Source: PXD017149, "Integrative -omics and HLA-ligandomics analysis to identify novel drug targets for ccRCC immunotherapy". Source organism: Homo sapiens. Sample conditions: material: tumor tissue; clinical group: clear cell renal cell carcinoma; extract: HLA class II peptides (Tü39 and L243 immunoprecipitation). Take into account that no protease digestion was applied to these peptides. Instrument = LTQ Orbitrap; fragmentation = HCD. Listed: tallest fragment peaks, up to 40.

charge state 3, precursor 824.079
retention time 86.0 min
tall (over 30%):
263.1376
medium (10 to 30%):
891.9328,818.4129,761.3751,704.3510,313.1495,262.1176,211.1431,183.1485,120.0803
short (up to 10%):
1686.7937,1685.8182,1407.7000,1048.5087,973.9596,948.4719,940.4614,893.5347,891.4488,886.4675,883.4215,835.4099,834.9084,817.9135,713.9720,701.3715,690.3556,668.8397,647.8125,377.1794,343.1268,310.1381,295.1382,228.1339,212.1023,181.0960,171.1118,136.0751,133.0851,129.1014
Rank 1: LPPDWKVSHEFAINFNPTNPF - probable, 90%
Elemental formula: C118H164N28O31
Share of listed intensity explained: 64%
From protein: Copine-2 (CPNE2, Q96FN4)
Residues whose order the peaks leave open: L1-P2, P3-F11, I13-N14, P17-T18, P20-F21
Identified fragments: 263.1376 = y2 +PF, 377.1794 = y3 +N, 211.1431 = b2 +LP, 668.8397 = b11++, 1407.7000 = b12 +A, 704.3510 = b12++, 817.9135 = b14++ +IN, 891.4488 = b15++ +F, 948.4719 = b16++ +N, 183.1485 = a2, 212.1023 = int(NP), 228.1339 = int(IN), 262.1176 = int(NF), 295.1382 = int(NPT-H2O), 310.1381 = int(PPD), 313.1495 = int(NPT), 120.0803 = immonium F, 818.4129 = b14++ iso1